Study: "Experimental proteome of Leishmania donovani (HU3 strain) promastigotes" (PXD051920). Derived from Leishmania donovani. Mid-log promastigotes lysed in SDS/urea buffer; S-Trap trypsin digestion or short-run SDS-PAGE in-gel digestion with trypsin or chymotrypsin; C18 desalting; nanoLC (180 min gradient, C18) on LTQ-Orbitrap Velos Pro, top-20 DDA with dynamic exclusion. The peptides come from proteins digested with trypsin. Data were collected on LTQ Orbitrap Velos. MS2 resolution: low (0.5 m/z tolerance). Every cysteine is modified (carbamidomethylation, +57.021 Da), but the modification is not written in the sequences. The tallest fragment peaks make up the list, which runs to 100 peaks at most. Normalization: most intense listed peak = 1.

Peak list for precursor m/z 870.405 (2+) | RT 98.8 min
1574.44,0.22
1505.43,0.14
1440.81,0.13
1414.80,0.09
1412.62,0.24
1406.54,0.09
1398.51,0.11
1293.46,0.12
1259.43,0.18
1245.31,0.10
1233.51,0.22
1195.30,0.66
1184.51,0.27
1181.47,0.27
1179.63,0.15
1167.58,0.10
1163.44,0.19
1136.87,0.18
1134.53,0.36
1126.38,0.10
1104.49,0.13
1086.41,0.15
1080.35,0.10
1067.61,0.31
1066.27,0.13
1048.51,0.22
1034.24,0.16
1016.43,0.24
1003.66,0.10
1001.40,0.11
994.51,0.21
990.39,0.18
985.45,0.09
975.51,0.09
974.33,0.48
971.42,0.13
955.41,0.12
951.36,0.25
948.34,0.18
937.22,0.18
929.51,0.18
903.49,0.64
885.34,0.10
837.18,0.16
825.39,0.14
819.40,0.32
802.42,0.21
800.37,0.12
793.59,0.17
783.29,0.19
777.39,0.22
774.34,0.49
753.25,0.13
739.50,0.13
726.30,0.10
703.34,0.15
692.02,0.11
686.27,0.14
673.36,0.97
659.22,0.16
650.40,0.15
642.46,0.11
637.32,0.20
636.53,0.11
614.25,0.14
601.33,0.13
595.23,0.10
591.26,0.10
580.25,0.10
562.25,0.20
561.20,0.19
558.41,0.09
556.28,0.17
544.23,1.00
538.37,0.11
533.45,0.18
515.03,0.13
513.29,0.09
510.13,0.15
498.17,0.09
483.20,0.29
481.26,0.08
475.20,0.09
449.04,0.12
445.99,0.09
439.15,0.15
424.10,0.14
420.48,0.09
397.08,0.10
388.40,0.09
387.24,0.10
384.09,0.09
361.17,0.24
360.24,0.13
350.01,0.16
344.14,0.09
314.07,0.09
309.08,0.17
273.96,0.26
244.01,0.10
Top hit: GCDEVYLETPTSNVR
How sure: confident, 99%
Monoisotopic mass: 1738.7832 Da
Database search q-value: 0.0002
Annotated peaks:
273.96,y2
475.20,y4
673.36,y6
774.34,y7
903.49,y8
1016.43,y9
1179.63,y10
561.20,b5
837.18,b7
1067.61,b9
819.40,b7-H2O
948.34,b8-H2O